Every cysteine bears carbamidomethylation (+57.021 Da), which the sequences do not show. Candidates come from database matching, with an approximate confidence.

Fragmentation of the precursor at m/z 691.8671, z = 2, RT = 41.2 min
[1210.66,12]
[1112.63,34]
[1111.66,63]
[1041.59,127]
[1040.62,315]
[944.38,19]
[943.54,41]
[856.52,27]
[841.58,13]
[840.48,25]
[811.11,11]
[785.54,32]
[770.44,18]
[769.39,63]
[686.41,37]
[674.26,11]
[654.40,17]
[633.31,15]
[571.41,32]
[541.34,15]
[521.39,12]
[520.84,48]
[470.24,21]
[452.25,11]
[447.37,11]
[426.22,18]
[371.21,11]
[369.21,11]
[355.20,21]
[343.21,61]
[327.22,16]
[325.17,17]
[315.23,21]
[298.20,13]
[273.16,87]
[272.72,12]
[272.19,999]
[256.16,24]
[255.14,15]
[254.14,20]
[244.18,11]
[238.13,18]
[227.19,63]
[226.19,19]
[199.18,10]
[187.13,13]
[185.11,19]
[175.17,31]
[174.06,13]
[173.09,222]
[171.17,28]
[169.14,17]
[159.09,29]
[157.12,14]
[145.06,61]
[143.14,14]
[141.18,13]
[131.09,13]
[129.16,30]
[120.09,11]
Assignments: 175.17 = y1; 571.41 = y5; 686.41 = y6; 785.54 = y7; 856.52 = y8; 943.54 = y9; 1040.62 = y10; 520.84 = y10++; 173.09 = b2; 343.21 = b4; 145.06 = a2; 315.23 = a4; 272.19 = y2 or b3; 944.38 = y9 isotope; 1041.59 = y10 isotope
Possible peptides:
- TAVAPSAVN[+0.9840]LADPR (70%)
- something else (30%)
Measured neutral mass: 1381.720 Da

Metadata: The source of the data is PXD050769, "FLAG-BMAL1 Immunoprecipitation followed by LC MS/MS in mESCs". Species sampled: Mus musculus. Digestion of the proteins employed trypsin. Run on LTQ Orbitrap, fragmented with HCD. Fragment masses are of low resolution, good to about 0.5 m/z.